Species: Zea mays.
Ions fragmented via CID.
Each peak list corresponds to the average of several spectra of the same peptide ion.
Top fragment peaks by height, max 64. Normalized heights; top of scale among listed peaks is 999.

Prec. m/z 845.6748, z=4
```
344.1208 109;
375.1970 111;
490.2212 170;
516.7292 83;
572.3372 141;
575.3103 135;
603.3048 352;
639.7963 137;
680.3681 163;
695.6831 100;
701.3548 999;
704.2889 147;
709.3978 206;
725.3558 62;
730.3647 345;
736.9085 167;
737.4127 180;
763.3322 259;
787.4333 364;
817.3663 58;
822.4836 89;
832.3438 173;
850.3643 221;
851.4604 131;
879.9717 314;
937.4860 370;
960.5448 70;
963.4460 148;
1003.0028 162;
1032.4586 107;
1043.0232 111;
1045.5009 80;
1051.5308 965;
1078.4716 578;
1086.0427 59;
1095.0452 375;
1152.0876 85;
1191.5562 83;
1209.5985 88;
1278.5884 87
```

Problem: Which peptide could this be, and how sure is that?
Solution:
- FVQDLC(cam)SLDISPMDGQTLTDALHLHGINIR, almost certain, 99%

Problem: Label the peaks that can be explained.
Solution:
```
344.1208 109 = int(PMD);
375.1970 111 = b3;
490.2212 170 = b4;
516.7292 83 = n/a;
572.3372 141 = y5;
575.3103 135 = a5;
603.3048 352 = b5;
639.7963 137 = n/a;
680.3681 163 = y12(2+);
695.6831 100 = n/a;
701.3548 999 = y19(3+);
704.2889 147 = n/a;
709.3978 206 = y6;
725.3558 62 = n/a;
730.3647 345 = y20(3+);
736.9085 167 = y13(2+);
737.4127 180 = y13(2+)+i;
763.3322 259 = b6;
787.4333 364 = y14(2+);
817.3663 58 = n/a;
822.4836 89 = y7;
832.3438 173 = n/a;
850.3643 221 = b7;
851.4604 131 = y15(2+);
879.9717 314 = y16(2+);
937.4860 370 = y17(2+);
960.5448 70 = n/a;
963.4460 148 = b8;
1003.0028 162 = y18(2+);
1032.4586 107 = n/a;
1043.0232 111 = y19-NH3(2+);
1045.5009 80 = n/a;
1051.5308 965 = y19(2+);
1078.4716 578 = b9;
1086.0427 59 = y20-H2O(2+);
1095.0452 375 = y20(2+);
1152.0876 85 = n/a;
1191.5562 83 = b10;
1209.5985 88 = n/a;
1278.5884 87 = b11
```

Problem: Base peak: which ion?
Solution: The peak at m/z 701.3548 is y19(3+): the last 19 residues (PMDGQTLTDALHLHGINIR), charge 3+.

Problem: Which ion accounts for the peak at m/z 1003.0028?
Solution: For m/z 1003.0028, the assignment is y18(2+): the last 18 residues (MDGQTLTDALHLHGINIR), charge 2+.

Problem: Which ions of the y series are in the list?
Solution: y5, y6, y7, y12, y13, y14, y15, y16, y17, y18, y19 and y20.

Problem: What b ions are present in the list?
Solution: b3, b4, b5, b6, b7, b8, b9, b10 and b11.